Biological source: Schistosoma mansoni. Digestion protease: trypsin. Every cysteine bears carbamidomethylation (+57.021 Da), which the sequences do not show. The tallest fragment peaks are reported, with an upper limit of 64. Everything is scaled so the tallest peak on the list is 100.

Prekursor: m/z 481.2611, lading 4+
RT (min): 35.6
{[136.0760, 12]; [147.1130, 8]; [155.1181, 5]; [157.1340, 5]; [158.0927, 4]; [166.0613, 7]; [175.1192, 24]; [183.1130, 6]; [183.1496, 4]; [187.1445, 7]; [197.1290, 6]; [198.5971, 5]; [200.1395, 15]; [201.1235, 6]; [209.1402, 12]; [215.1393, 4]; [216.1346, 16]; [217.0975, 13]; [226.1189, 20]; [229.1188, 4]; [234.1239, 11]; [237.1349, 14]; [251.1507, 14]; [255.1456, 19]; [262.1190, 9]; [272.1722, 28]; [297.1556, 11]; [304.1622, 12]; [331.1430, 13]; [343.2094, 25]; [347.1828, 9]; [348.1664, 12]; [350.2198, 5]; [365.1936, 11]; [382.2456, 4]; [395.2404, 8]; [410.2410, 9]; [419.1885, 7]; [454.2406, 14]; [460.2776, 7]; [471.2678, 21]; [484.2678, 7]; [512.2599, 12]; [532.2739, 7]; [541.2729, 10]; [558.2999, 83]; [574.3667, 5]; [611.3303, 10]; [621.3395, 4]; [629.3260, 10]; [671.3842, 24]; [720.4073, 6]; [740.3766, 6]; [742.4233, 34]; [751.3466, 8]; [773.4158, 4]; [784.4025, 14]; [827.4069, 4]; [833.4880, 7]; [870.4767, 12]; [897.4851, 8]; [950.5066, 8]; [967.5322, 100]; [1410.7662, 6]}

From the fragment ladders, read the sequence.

The uncharged mass of the precursor at m/z 481.2611 (4+) is 1921.015 Da.

The y series goes from the C-terminus, and its starting value is water plus a proton (19.018):
y1 175.1192: +156.1014 = R
y2 272.1722: +97.0530 = P
y3 343.2094: +71.0372 = A
y4 471.2678: +128.0584 = Q
y5 558.2999: +87.0321 = S
y6 671.3842: +113.0843 = L/I
y7 742.4233: +71.0391 = A
y8 870.4767: +128.0534 = Q
y9 967.5322: +97.0555 = P
y ion 1410.7662: +443.2340 = a gap of unknown composition
Delta mass, final y ion to intact peptide (MH+): 511.26 = a gap of unknown composition

b series, read from the N-terminus, beginning at a proton (1.007):
b2 262.1190: +261.1117 = possibly F + N
b4 512.2599: +250.1409 = possibly H + L/I
b5 611.3303: +99.0704 = V
b6 740.3766: +129.0463 = E
b7 827.4069: +87.0303 = S

Across the two ladders, b 827.4069 to the complement of y 967.5322: 128.09 = K

These singly charged ions give only part of the sequence: [gap 261.1117][gap 250.1409]VESKPQALSQAPR. Each L may be isoleucine.

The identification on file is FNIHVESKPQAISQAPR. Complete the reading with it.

261.1117 = FN (calculated 261.111)
250.1409 = IH (calculated 250.143)
The whole peptide comes to 1921.017 Da, against 1921.015 measured.

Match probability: 0.99
Fragment assignments: y1 = 175.1192, y2 = 272.1722, y3 = 343.2094, y4 = 471.2678, y5 = 558.2999, y6 = 671.3842, y7 = 742.4233, y8 = 870.4767, y9 = 967.5322, y9^2 = 484.2678, y13 = 1410.7662, b2 = 262.1190, b4 = 512.2599, b5 = 611.3303, b6 = 740.3766, b7 = 827.4069, y1-NH3 = 158.0927, y2-NH3 = 255.1456, y4-NH3 = 454.2406, y5-NH3 = 541.2729, y9-NH3 = 950.5066, a2 = 234.1239, IS-H2O internal = 183.1130, IS internal = 201.1235, HV-CO internal = 209.1402, SK internal = 216.1346, PQ internal = 226.1189, VE internal = 229.1188, HV internal = 237.1349, IH internal = 251.1507, PQA internal = 297.1556, IHV internal = 350.2198, NIH internal = 365.1936, PQAI internal = 410.2410